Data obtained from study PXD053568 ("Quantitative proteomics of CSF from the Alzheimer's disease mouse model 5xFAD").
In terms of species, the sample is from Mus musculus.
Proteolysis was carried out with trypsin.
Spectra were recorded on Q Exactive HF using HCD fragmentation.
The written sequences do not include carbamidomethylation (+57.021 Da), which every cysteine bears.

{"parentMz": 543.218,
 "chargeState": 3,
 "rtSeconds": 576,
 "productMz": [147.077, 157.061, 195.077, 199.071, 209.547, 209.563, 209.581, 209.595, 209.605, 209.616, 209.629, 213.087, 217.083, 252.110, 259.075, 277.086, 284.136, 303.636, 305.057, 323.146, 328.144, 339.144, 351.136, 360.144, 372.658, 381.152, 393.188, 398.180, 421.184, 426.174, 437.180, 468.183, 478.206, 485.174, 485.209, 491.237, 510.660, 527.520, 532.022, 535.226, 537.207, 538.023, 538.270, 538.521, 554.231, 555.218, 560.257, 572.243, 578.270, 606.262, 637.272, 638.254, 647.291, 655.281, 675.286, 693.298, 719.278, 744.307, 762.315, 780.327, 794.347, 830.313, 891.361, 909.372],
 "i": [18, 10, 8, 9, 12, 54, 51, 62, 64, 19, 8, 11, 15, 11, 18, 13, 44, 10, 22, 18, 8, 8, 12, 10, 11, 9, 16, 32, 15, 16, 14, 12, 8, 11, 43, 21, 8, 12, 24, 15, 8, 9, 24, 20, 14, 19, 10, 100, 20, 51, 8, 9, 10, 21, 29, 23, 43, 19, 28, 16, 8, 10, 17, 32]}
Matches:
- DPAHGGASSEM(+15.99)SSNHQ (0.99)
Modifications: oxidation on M11; Calculated monoisotopic mass: 1626.6329 Da; Matched intensity: 62%; Cleavages seen: 13 of 15; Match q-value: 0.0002; Source protein: Insulin-like growth factor 2 (Igf2, P09535); Position in protein: 165-180; Neutral mass: 1626.632 Da
Annotated peaks: 147.08: y(1), 284.14: y(2), 398.18: y(3), 485.21: y(4), 572.24: y(5), 719.28: y(6), 360.14: y(6)++, 468.18: y(8)++, 213.09: b(2), 421.18: b(4), 478.21: b(5), 535.23: b(6), 606.26: b(7), 303.64: b(7)++, 693.30: b(8), 780.33: b(9), 909.37: b(10), 381.15: y(3)-NH3, 554.23: y(5)-H2O, 555.22: y(5)-NH3, 655.28: y(6)-CH4SO, 328.14: y(6)-CH4SO++, 351.14: y(6)-H2O++, 830.31: y(7)-H2O, 195.08: b(2)-H2O, 675.29: b(8)-H2O, 762.32: b(9)-H2O, 891.36: b(10)-H2O, 393.19: a(4), 578.27: a(7), 199.07: internal SE-H2O, 217.08: internal SE, 252.11: internal NH, 259.08: internal EM(+15.99)-H2O, 277.09: internal EM(+15.99), 323.15: internal AHGG, 339.14: internal SNH, 426.17: internal SSNH, 491.24: internal PAHGGA